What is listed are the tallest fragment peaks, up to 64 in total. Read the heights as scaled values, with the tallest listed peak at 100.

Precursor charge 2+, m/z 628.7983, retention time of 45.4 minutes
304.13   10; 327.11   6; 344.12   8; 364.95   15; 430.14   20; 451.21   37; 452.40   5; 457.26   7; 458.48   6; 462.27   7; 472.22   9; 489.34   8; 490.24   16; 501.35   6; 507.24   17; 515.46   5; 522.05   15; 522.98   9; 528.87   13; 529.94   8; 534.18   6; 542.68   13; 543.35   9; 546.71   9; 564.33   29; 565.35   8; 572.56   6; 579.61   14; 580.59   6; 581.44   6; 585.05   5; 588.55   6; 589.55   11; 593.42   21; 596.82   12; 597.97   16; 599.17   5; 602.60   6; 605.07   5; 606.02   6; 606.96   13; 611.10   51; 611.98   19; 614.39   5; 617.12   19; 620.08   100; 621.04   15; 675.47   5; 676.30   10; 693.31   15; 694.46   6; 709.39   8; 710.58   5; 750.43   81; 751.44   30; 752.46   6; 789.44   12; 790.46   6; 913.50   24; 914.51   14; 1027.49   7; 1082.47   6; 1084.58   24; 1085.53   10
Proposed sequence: ATGNYGEIFER 99%
Formula: C55H81N15O19
Share of listed intensity explained: 56%
Bonds covered: 9 of 10
Observed mass: 1255.582 Da
Fragment ions: 304.13 = y2, 327.11 = b4-NH3, 344.12 = b4, 451.21 = y3, 452.40 = y3 13C, 457.26 = y7^2, 489.34 = b5-H2O, 490.24 = b5-NH3, 507.24 = b5, 564.33 = y4, 565.35 = y4 13C, 593.42 = y10^2, 620.08 = precursor-H2O^2, 676.30 = b7-NH3, 693.31 = b7 or y5, 750.43 = y6, 751.44 = y6 13C, 789.44 = b8-NH3, 790.46 = b8-NH3 13C, 913.50 = y7, 914.51 = y7 13C, 1027.49 = y8, 1082.47 = b10, 1084.58 = y9, 1085.53 = y9 13C

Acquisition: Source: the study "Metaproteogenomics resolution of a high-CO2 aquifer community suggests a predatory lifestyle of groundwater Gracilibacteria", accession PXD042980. The sample: organism: groundwater microbial community; material: filtered groundwater biomass; setting: high-CO2 cold-water geyser groundwater; extract: SDS protein extract, in-gel tryptic digest. Cleavage enzyme: trypsin. Fragmentation by CID; spectra measured on LTQ Orbitrap Elite. Fragments were measured at unit resolution, so match them within 0.5 m/z.